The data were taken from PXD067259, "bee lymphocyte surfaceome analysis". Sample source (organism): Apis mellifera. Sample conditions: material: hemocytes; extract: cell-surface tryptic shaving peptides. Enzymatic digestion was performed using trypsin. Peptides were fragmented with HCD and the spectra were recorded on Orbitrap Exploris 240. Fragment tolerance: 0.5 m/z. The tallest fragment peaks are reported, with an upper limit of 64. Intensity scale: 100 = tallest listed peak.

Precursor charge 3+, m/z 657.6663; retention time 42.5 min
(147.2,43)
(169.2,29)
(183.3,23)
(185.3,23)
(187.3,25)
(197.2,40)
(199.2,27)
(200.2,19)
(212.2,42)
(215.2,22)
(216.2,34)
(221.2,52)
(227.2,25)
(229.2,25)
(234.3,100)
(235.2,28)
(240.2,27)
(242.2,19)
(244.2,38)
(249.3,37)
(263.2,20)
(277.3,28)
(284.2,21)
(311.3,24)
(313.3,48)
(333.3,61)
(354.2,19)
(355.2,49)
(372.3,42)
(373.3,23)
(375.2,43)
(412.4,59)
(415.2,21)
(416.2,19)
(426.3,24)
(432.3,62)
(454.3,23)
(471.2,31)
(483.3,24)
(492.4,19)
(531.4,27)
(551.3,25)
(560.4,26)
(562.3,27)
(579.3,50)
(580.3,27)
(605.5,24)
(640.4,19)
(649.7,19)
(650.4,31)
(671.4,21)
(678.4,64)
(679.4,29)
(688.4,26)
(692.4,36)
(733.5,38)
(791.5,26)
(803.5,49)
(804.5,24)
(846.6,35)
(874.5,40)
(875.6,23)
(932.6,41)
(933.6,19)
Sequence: VPNYGFITFEDQQVVSK (near certain)
Elemental formula: C91H135N21O28 | Calculated mass: 1969.9785 Da | Taxon: Apis mellifera | Observed mass: 1969.977 Da | Residues the ladder does not order: V1-P2, Y4-G5, T8-F9
Fragment annotation: [(147.2, "y(1)"), (169.2, "a(2)"), (197.2, "b(2)"), (234.3, "y(2)"), (311.3, "b(3)"), (333.3, "y(3)"), (432.3, "y(4)"), (531.4, "b(5)"), (560.4, "y(5)"), (671.4, "y(6)-17"), (678.4, "b(6)"), (679.4, "b(6) M+1"), (688.4, "y(6)"), (791.5, "b(7)"), (803.5, "y(7)"), (804.5, "y(7) M+1"), (932.6, "y(8)"), (933.6, "y(8) M+1")]